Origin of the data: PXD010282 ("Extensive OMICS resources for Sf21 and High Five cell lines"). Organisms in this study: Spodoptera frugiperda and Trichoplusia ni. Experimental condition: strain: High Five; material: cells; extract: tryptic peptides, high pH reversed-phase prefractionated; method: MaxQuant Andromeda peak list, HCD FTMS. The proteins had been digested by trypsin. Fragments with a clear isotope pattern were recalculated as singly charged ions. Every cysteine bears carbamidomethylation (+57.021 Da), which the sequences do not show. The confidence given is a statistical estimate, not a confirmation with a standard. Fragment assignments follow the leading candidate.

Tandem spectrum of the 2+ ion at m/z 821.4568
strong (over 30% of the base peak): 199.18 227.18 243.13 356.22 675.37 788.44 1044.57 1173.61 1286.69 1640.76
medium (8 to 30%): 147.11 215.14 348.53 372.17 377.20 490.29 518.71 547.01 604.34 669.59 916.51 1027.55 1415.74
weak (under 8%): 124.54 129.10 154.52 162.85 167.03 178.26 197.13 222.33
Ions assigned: 675.37 y6, 356.22 b3, 199.18 a2, 227.18 b2, 1173.61 y10, 243.13 LE internal, 788.44 y7, 1044.57 y9, 1286.69 y11, 377.20 y3, 1027.55 y9-NH3, 604.34 y5, 490.29 y4, 916.51 y8, 372.17 ELE internal, 215.14 LT internal, 1415.74 y12, 147.11 y1, 197.13 LT-H2O internal, 129.10 y1-H2O
Ranked matches: {"LLELEQQIANLTEK": "99%"}
Formula: C72H124N18O25
Share of listed intensity explained: 78%
Cleavages seen: 11 of 13
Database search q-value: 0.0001
Protein: Myosin-11-like isoform X1 (LOC113499514, A0A7E5W5B3)
Protein's organism: Trichoplusia ni
Precursor neutral mass: 1640.899 Da
Residues whose order the peaks leave open: T12-E13